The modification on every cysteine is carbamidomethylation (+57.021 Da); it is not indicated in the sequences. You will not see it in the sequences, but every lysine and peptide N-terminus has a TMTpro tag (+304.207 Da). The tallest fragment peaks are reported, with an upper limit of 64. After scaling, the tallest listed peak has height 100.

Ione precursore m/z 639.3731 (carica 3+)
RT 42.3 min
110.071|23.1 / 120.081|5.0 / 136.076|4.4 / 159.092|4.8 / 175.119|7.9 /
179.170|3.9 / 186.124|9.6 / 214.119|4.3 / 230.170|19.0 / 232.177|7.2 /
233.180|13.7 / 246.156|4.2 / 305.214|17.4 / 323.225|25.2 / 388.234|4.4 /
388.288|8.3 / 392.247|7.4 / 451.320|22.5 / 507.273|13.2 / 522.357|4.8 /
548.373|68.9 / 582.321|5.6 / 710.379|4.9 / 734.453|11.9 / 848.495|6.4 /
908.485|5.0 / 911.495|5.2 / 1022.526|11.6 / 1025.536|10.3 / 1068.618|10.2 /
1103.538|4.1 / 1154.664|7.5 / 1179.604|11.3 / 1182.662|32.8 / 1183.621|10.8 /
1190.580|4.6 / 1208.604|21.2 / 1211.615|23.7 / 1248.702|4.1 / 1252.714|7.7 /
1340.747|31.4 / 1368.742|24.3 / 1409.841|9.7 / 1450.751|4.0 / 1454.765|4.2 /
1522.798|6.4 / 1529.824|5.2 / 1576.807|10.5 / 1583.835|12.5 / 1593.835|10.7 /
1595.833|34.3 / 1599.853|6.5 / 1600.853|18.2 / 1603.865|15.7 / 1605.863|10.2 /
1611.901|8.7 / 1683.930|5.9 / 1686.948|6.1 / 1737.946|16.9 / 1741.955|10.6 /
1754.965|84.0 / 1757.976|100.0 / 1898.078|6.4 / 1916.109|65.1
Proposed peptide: SDKENWPK (0.99)
Molecular formula: C68[13C]21H141N15[15N]6O24; Theoretical neutral mass: 1915.0985 Da; Mass error: -0.5 ppm; Order not shown by the fragments: K3-E4
Fragment ions: 451.32 is y1, 548.37 is y2, 734.45 is y3, 848.50 is y4, 1409.84 is y6, 392.25 is b1, 507.27 is b2, 1068.62 is b4, 1182.66 is b5, 1368.74 is b6, 1154.66 is a5, 1340.75 is a6, 1916.11 is p, 159.09 is Imm-W, 305.21 is intact tag

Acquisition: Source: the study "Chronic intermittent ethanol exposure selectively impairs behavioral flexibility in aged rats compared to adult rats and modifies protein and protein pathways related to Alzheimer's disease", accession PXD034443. Derived from Rattus norvegicus. Proteins were subjected to digestion with trypsin. Mass spectrometer used: Q Exactive HF.